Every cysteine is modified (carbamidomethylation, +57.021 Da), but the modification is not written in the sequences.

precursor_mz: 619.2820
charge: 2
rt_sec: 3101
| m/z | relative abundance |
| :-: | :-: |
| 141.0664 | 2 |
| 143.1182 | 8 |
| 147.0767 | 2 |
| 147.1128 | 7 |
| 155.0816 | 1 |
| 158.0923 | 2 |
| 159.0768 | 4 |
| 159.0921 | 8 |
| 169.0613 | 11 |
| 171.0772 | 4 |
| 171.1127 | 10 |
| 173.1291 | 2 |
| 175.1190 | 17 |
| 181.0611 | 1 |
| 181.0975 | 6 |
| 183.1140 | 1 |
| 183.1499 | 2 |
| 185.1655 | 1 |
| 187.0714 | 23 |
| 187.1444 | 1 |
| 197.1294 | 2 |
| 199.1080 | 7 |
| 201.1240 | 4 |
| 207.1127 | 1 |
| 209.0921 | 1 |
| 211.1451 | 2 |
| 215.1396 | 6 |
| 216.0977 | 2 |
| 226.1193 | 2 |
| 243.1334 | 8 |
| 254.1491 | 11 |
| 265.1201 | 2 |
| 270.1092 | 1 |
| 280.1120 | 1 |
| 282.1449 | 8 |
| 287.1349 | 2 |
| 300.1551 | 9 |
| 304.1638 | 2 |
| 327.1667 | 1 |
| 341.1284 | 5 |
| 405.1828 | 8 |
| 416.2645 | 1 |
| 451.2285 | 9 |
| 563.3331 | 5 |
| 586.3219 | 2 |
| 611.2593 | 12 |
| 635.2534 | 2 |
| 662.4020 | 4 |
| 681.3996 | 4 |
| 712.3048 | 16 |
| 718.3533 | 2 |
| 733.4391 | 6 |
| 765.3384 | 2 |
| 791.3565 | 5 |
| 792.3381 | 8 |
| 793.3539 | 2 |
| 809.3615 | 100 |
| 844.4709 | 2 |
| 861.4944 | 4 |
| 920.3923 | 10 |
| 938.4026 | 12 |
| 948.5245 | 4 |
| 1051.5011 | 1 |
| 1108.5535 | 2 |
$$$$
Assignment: EGLEPTCFER 0.99
Modifications: only the fixed ones | Monoisotopic mass: 1236.5445 Da | Precursor error: +4.0 ppm | Cleavages seen: 8 of 9 | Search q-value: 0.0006 | Neutral mass: 1236.549 Da | Peptide ends: one end was not made by the enzyme
What each peak is: y1 +R at 175.1190, y2 +E at 304.1638, y3 +F at 451.2285, y4 +C at 611.2593, y5 +T at 712.3048, y6 +P at 809.3615, y6++ at 405.1828, y7 +E at 938.4026, b2 +EG at 187.0714, b3 +L at 300.1551, y1-NH3 at 158.0923, y2-NH3 at 287.1349, y6-H2O at 791.3565, y6-NH3 at 792.3381, y7-H2O at 920.3923, b2-H2O at 169.0613, b3-H2O at 282.1449, a2 at 159.0768, internal-GL-CO at 143.1182, internal-GL at 171.1127, internal-PT-H2O at 181.0975, internal-PT at 199.1080, internal-LE-CO at 215.1396, internal-LE at 243.1334, internal-PTCFE at 635.2534

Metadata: The sample was sourced from Equus caballus. The peptides result from digestion with trypsin. Which fragmentation method? HCD.